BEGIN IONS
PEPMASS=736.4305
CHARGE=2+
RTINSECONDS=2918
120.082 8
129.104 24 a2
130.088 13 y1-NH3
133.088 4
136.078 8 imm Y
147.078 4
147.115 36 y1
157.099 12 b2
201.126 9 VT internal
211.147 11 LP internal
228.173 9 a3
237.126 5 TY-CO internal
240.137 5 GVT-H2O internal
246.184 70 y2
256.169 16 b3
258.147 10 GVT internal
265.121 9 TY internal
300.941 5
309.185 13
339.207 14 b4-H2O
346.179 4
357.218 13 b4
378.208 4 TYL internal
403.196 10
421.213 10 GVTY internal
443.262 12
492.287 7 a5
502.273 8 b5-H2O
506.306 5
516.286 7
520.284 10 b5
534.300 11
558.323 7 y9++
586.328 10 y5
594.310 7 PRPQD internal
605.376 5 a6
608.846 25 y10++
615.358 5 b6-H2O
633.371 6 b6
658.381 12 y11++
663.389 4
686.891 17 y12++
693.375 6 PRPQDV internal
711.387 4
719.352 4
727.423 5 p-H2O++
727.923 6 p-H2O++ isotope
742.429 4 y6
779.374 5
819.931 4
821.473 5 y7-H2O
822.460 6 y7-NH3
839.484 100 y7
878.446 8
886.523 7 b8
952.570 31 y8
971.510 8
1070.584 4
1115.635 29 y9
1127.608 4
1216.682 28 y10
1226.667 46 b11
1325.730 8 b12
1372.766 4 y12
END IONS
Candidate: VGVTYLPRPQDVK 99%
Modifications: none
Molecular formula: C67H110N18O19
Error: +18.3 ppm
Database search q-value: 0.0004
Precursor neutral mass: 1470.846 Da

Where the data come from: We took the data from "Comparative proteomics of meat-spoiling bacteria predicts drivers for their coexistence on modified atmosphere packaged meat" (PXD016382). The sample: material: bacterial cells; medium: meat simulation medium; time: exponential growth phase. Digested with trypsin. Fragmentation was carried out by HCD, with Q Exactive HF-X as the instrument.